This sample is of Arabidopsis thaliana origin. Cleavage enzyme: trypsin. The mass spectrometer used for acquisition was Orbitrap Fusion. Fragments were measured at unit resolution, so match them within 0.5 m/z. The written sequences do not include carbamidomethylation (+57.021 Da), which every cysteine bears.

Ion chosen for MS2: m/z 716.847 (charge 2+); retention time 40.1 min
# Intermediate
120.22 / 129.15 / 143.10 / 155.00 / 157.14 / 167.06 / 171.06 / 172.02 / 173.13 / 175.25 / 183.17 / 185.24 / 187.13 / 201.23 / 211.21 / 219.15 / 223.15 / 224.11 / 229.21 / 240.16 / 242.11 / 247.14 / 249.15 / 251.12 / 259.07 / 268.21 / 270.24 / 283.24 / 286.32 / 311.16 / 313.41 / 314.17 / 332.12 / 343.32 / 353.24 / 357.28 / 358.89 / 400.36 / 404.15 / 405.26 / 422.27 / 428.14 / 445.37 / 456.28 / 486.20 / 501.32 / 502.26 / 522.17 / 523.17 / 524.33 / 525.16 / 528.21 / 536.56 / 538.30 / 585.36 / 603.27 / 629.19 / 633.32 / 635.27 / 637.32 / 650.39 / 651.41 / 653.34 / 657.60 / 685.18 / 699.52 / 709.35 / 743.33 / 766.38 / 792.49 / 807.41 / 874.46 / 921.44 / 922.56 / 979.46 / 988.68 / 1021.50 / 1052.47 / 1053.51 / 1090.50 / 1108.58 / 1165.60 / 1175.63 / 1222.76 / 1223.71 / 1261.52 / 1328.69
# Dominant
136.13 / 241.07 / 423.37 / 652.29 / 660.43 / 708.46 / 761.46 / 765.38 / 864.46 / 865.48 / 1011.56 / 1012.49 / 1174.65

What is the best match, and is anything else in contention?
1. NGSYFVLNDTFR (99%)

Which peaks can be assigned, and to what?
* 175.25 = y_1
* 423.37 = y_3
* 538.30 = y_4
* 652.29 = y_5
* 765.38 = y_6
* 864.46 = y_7
* 1011.56 = y_8
* 1174.65 = y_9
* 1261.52 = y_10
* 172.02 = b_2
* 259.07 = b_3
* 422.27 = b_4
* 157.14 = y_1-H2O
* 635.27 = y_5-NH3
* 155.00 = b_2-NH3
* 241.07 = b_3-H2O
* 404.15 = b_4-H2O
* 650.39 = b_6-H2O
* 120.22 = imm F
* 136.13 = imm Y
* 653.34 = y_5 isotope
* 766.38 = y_6 isotope
* 865.48 = y_7 isotope
* 1012.49 = y_8 isotope
* 1175.63 = y_9 isotope

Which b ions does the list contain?
b2, b3 and b4.

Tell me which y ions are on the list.
y1, y3, y4, y5, y6, y7, y8, y9 and y10.

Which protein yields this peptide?
Nuclear transport factor 2 (NTF2) family protein with RNA binding (RRM-RBD-RNP motifs) domain-containing protein (At2g03640, F4IT98), residues 119 to 130 (shared; other genes: 3).

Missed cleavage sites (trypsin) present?
Zero missed sites.